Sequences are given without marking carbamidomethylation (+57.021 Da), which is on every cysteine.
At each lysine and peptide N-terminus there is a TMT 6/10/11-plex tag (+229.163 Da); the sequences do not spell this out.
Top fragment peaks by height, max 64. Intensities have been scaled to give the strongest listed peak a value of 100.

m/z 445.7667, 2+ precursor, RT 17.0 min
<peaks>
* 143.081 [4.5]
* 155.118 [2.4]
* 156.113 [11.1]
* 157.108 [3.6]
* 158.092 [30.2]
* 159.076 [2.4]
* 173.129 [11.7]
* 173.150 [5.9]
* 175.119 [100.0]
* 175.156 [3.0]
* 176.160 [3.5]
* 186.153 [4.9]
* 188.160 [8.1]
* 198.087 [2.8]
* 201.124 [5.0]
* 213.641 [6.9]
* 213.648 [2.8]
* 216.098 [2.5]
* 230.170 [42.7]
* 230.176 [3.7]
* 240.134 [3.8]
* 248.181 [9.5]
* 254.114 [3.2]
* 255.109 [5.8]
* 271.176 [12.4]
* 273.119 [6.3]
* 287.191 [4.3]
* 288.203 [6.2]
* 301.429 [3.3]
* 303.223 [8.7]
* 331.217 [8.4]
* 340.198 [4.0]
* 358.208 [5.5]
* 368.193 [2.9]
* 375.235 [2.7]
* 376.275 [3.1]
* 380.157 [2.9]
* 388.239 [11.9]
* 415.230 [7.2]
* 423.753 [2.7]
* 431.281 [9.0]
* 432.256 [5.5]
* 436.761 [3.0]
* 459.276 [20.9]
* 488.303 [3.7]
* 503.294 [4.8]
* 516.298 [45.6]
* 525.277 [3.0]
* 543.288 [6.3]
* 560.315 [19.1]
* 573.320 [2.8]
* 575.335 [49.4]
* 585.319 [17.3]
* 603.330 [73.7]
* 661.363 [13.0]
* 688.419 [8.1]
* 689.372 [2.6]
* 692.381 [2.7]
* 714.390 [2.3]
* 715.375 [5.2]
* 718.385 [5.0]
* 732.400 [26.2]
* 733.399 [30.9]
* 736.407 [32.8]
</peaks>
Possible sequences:
#1 GTAGSLR (likely, 75%)
Labelled peaks:
175.12	y1
288.20	y2
375.24	y3
432.26	y4
503.29	y5
287.19	b1
388.24	b2
459.28	b3
516.30	b4
603.33	b5
157.11	y1-H2O
158.09	y1-NH3
271.18	y2-NH3
358.21	y3-NH3
415.23	y4-NH3
585.32	b5-H2O
431.28	a3
488.30	a4
575.34	a5
436.76	p-H2O++
173.13	internal-SL-CO
198.09	internal-AGS-H2O
201.12	internal-SL
216.10	internal-AGS
230.17	whole tag

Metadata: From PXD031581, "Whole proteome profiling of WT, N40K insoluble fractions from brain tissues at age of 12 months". Taxonomy: Mus musculus. The sample: run type: fraction series; material: hippocampus; time: 12 months of age; extract: RIPA-insoluble fraction (8 M urea, 2% SDS); tmt mix: wild type and N40K transgenic; fraction: 32. Enzyme used for proteolysis: trypsin. Spectra were recorded on Q Exactive HF using HCD fragmentation.